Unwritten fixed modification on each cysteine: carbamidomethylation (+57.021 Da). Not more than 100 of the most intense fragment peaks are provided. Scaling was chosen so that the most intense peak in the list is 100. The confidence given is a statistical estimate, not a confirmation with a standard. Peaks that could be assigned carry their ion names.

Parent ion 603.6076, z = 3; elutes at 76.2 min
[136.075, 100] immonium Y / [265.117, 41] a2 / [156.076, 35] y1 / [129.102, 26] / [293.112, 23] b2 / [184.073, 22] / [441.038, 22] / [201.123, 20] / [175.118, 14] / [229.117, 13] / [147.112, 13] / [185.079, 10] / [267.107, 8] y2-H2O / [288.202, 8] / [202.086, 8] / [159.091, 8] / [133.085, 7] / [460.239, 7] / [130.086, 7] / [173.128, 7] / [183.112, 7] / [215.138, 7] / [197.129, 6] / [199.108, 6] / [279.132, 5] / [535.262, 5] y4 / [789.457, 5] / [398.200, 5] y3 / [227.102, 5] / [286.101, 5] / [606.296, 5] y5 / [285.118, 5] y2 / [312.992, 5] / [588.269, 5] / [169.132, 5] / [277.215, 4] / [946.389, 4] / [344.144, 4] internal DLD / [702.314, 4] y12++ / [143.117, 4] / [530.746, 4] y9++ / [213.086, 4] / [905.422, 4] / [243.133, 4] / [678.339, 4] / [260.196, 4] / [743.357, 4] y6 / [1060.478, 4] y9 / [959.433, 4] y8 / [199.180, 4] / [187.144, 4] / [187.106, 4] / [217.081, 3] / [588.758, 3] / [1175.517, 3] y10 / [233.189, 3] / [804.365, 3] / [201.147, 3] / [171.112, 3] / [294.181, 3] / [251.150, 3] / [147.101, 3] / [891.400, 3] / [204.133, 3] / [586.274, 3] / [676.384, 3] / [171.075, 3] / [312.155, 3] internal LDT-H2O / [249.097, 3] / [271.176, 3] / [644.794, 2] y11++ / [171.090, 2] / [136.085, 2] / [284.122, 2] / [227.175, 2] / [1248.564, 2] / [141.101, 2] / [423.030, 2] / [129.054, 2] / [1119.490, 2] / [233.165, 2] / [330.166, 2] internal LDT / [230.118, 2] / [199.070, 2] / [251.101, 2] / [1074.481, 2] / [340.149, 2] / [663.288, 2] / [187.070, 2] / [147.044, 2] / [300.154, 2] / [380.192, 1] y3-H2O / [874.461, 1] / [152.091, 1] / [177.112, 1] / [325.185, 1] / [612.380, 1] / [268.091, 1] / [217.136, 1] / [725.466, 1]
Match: YEIDLDTSEHAHLEH, very strong, 99%
Chemical formula: C78H113N21O29 | Precursor mass error: -0.2 ppm | Cleavages seen: 12 of 14 | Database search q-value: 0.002 | Observed mass: 1807.801 Da | Order not shown by the fragments: Y1-E2, S8-E9

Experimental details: Taxonomy: Sus scrofa domesticus. Sample details: material: heart tissue (left ventricle); treatment: control (normobaric ventilation); extract: Triton X-100 insoluble pellet (myofilaments). Peptides were produced with trypsin as the protease. These are HCD spectra acquired on Q Exactive.